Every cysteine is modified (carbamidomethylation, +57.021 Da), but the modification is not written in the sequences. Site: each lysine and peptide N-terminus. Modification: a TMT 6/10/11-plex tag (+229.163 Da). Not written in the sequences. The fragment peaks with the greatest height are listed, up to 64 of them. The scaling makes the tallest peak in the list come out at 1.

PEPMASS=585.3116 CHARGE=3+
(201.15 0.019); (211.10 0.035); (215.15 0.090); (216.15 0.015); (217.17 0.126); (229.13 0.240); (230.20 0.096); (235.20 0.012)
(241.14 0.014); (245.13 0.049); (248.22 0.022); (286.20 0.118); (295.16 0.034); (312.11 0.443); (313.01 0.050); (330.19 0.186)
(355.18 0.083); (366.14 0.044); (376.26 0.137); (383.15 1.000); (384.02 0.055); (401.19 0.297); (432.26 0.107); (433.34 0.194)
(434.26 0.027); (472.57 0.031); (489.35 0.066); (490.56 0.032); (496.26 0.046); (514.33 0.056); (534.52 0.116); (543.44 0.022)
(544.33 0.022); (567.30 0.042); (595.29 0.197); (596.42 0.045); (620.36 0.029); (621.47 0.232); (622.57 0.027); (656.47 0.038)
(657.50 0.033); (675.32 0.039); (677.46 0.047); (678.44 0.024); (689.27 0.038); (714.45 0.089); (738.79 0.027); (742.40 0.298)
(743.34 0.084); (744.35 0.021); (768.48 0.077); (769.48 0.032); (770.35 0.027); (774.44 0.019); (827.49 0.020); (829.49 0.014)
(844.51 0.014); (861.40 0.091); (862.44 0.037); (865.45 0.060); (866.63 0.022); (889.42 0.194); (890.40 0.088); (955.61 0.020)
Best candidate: SDYFFPFSTGK - high, 99%
Modified residues: only the fixed ones
Molecular formula: C79[13C]8H122N14[15N]2O22
Theoretical neutral mass: 1752.9129 Da
Precursor error: +0.1 ppm
Backbone bonds with an ion: 9 of 10
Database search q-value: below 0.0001
Observed mass: 1752.913 Da
Stretches of unproven order: S1-D2
Assigned peaks:
376.26,y1+
432.26,b2+
433.34,y2+
434.26,y2+ isotope
534.52,y3+
595.29,b3+
596.42,b3+ isotope
621.47,y4+
622.57,y4+ isotope
742.40,b4+
743.34,b4+ isotope
768.48,y5+
769.48,y5+ isotope
865.45,y6+
866.63,y6+ isotope
889.42,b5+
890.40,b5+ isotope

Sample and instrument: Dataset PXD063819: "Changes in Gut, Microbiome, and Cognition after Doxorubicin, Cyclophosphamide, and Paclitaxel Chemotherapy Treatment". The sample analysed here came from Mus musculus. Mice were treated with chemotherapy (doxorubicin, cyclophosphamide and paclitaxel) to relate intestinal inflammation, gut microbiome changes and cognitive changes. Proteins were quantified in one TMT multiplex combining treated and control samples, split into basic-pH super-fractions. The protease here was trypsin. Tandem mass spectra were obtained on Orbitrap Eclipse. Low-resolution MS/MS; allow 0.5 m/z on fragment masses.